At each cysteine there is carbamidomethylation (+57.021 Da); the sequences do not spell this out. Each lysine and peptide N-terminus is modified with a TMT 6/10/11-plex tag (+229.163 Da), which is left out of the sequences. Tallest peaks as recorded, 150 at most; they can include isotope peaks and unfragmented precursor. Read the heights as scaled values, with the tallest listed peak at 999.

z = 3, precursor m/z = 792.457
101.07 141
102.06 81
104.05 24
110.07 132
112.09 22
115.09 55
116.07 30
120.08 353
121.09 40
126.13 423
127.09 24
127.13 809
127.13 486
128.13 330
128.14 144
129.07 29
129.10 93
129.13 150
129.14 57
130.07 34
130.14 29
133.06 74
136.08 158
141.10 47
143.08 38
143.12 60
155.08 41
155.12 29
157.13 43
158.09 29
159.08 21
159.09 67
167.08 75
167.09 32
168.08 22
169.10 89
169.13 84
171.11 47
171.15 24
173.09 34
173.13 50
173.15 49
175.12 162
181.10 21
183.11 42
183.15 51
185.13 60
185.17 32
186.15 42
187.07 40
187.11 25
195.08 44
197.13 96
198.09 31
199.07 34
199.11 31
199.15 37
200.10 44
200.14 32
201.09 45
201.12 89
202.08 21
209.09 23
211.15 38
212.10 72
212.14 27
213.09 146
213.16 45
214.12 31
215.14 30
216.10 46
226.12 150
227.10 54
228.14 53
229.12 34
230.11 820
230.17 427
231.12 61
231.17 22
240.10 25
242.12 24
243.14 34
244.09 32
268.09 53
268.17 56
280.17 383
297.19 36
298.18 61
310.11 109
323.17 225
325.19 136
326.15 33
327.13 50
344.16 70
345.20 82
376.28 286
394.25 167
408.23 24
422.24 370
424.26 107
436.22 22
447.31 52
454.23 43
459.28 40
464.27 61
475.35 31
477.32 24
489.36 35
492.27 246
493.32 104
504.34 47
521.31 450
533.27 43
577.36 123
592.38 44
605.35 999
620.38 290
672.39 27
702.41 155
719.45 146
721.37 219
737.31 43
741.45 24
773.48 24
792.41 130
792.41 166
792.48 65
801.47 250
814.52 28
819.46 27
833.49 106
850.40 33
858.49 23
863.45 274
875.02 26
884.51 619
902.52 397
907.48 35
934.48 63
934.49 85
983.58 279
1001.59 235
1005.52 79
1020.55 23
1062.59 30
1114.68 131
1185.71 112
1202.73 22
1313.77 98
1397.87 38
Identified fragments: 101.07 = Imm-Q, 120.08 = Imm-F, 121.09 = Imm-F isotope, 126.13 = reporter, 127.13 = reporter, 127.13 = reporter, 128.13 = reporter, 128.14 = reporter, 129.13 = reporter, 129.14 = reporter, 130.14 = reporter, 133.06 = y1, 157.13 = int(IA-CO), 169.13 = int(PV-CO), 171.15 = int(VV-CO), 173.13 = int(VT-CO), 183.11 = int(VT-H2O), 183.15 = int(IP-CO), 185.13 = int(IA), 185.17 = int(VI-CO), 197.13 = int(PV), 199.15 = int(VV), 200.10 = int(AQ), 200.14 = int(QV-CO), 201.12 = int(VT), 211.15 = int(IP), 212.10 = y2-H2O, 213.09 = y2-NH3, 213.16 = int(VI), 214.12 = int(VN), 226.12 = int(QP), 228.14 = int(QV), 230.11 = y2, 230.17 = tag ion, 231.12 = y2 isotope, 231.17 = tag ion isotope, 280.17 = int(PVT-H2O), 298.18 = int(PVT), 323.17 = int(QPP), 325.19 = int(PQV), 326.15 = y3-H2O, 327.13 = y3-NH3, 344.16 = y3, 345.20 = b1, 422.24 = int(PPQV), 424.26 = int(PQVV), 464.27 = a2, 492.27 = b2, 521.31 = int(PPQVV), 577.36 = a3, 605.35 = b3, 620.38 = int(PPQVVV), 702.41 = b4, 773.48 = a5, 801.47 = b5, 884.51 = b6-H2O, 902.52 = b6, 983.58 = b7-H2O, 1001.59 = b7, 1062.59 = y10, 1114.68 = b8, 1185.71 = b9, 1313.77 = b10
ID: DFIPVTVIAQPPQVVVVNPN
Certainty: 99%
Other candidates: nothing close
Share of listed intensity explained: 70%
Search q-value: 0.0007
From protein: Probable extra-cytoplasmic solute receptor (H16_A2980, Q0K7G5)
Position in protein: 127-146
Specificity: one end was not made by the enzyme

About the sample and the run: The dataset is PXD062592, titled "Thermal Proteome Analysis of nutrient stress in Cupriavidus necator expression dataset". The sample derives from Cupriavidus necator H16. Digest: trypsin. The instrument was Q Exactive. The software merged each recognised isotope cluster into one peak at charge 1.